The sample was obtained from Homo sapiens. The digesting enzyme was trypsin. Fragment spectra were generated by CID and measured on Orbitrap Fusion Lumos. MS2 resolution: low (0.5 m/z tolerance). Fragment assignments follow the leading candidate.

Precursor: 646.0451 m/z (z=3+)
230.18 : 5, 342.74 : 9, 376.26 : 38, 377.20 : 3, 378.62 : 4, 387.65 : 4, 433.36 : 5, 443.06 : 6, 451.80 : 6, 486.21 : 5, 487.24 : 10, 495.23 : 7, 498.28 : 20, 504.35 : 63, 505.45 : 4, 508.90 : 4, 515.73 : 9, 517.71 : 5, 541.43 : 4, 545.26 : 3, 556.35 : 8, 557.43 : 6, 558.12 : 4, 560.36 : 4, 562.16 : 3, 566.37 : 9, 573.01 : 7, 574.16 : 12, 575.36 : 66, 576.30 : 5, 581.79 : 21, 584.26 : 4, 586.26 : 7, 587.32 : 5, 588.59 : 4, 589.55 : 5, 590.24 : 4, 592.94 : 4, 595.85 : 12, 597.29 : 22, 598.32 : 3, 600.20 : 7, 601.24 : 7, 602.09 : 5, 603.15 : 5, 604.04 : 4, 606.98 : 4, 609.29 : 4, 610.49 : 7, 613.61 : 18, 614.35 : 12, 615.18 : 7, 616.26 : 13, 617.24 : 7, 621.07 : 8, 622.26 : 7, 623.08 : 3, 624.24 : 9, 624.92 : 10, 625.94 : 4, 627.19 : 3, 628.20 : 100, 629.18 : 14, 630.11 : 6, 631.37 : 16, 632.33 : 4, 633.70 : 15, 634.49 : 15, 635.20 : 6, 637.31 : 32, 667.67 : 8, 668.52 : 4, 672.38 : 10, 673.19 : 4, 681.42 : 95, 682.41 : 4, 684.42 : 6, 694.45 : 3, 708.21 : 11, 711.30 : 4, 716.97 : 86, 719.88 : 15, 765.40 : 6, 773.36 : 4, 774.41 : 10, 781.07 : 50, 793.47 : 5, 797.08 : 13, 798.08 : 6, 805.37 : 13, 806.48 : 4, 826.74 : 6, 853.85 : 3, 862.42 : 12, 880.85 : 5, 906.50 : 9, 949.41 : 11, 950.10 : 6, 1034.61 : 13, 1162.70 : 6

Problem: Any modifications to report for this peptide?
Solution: Yes, it bears a TMT 6/10/11-plex tag on K15.

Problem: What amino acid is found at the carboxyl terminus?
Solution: K = lysine.

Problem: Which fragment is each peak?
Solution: y1 at 376.26 | y1 isotope at 377.20 | y2-NH3 at 487.24 | b4 at 498.28 | y2 at 504.35 | y2 isotope at 505.45 | y7++ at 515.73 | y8++ at 566.37 | y3 at 575.36 | y3 isotope at 576.30 | b10++ at 581.79 | y9-NH3++ or y9-H2O++ at 614.35 | b11-H2O++ or b11-NH3++ at 637.31 | b12-H2O++ at 672.38 | b12++ at 681.42 | b13++ at 716.97 | y11++ at 719.88 | y5 at 774.41 | b14++ at 781.07 | b7 at 805.37 | b7 isotope at 806.48 | y13++ at 862.42 | b8 at 906.50 | b9 at 1034.61 | b10 at 1162.70

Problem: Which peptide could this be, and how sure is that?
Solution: VIERPPLTQQQAAQK[TMT6plex] (high)

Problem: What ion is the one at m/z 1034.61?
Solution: The signal at m/z 1034.61 is annotated b9: the first 9 residues (VIERPPLTQ), charge 1+.